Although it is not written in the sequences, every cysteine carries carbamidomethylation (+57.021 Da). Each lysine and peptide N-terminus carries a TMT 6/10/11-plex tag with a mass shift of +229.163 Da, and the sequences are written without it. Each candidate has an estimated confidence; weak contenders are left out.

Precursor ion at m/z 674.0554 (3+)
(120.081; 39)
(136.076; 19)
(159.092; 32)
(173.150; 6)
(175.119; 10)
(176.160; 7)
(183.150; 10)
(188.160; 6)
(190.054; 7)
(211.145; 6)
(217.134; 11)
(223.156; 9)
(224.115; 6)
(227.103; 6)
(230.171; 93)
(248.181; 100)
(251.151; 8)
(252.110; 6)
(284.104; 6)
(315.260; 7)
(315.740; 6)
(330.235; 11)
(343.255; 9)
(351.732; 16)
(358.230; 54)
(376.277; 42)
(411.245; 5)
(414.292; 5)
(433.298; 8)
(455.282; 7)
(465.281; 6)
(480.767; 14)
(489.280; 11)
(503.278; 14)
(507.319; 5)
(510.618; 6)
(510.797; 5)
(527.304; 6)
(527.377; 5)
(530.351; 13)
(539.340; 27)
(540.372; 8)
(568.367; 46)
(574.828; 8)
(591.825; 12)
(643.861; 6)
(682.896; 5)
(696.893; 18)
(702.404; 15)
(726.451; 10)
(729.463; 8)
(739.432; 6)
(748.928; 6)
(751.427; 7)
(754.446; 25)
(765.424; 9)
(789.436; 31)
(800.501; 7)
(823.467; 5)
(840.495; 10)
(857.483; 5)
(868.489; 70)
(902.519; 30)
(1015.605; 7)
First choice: QPLWNHLLSYYK
Certainty: 0.99
Could also be: none in contention
Modified residues: only the fixed ones
Elemental formula: C92[13C]8H148N20[15N]2O22
Mass error: +4.8 ppm
Intensity explained: 58%
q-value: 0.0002
Peak identities:
- y1, 376.28
- y2, 539.34
- y3, 702.40
- y4, 789.44
- y5, 902.52
- y6, 1015.61
- b1, 358.23
- b2, 455.28
- b3, 568.37
- b4, 754.45
- b5, 868.49
- b6^2, 503.28
- a1, 330.24
- a3, 540.37
- a4, 726.45
- a5, 840.50
- internal PL-CO, 183.15
- internal PL, 211.15
- internal HL-CO, 223.16
- internal NH-CO, 224.12
- internal HL, 251.15
- internal NH, 252.11
- imm(Y), 136.08
- imm(W), 159.09
- cleaved tag, 230.17

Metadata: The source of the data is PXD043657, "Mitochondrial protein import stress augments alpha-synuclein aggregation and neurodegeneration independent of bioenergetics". This sample is of Mus musculus origin. The sample: material: spinal cord, Triton X-100 insoluble fraction; extract: 0.5% Triton X-100 insoluble fraction. Peptides were generated by digestion with trypsin. Spectra from Orbitrap Fusion Lumos.